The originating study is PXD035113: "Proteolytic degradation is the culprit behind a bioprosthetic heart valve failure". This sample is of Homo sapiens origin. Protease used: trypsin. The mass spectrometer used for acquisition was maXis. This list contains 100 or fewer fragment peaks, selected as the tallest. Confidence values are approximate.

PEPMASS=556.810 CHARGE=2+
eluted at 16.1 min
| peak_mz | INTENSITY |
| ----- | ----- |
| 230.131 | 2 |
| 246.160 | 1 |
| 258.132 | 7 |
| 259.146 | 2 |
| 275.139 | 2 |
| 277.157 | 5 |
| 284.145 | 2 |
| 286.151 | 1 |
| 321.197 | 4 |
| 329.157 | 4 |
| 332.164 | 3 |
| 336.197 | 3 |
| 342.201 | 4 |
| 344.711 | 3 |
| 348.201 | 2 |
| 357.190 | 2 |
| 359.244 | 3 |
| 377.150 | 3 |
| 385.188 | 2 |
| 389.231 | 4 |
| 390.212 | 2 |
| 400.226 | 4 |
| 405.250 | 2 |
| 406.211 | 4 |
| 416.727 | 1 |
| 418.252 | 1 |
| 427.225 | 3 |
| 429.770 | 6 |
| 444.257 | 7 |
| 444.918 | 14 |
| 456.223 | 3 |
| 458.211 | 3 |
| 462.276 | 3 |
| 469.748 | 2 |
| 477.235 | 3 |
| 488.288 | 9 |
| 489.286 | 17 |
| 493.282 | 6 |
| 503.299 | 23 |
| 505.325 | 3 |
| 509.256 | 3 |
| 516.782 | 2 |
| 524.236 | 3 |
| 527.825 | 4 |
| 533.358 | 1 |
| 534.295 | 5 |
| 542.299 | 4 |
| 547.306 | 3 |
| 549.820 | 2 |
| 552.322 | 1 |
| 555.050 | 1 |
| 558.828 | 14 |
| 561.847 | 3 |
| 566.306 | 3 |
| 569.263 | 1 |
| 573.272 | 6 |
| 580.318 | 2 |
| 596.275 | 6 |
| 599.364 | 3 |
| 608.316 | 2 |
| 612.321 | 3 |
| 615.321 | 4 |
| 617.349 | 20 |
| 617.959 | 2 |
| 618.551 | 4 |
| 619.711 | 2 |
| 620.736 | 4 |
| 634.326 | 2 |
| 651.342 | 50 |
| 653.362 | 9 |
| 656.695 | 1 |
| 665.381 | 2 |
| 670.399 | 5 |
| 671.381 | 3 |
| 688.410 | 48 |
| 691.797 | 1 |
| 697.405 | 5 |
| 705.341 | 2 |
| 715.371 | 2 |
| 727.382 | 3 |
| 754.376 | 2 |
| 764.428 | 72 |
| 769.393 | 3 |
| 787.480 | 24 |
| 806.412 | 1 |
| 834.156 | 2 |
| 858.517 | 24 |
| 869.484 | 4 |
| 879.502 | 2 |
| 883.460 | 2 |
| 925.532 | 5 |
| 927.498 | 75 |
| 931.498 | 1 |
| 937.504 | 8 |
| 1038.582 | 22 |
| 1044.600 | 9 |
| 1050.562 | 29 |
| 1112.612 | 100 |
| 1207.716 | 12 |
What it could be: {"K[Carbamidomethyl]YLYEIAR": "75%", "[Carbamidomethyl]-KYLYEIAR": "15%"}
Assignments for the leading candidate: [(246.160, "y2"), (321.197, "a2"), (332.164, "b2-NH3"), (359.244, "y3"), (444.257, "b3-H2O"), (462.276, "b3"), (469.748, "b7²⁺"), (477.235, "internal YEIA"), (488.288, "y4"), (569.263, "internal YLYE"), (608.316, "b4-NH3"), (634.326, "y5-NH3"), (651.342, "y5"), (754.376, "b5"), (764.428, "y6"), (927.498, "y7"), (1112.612, "parent")]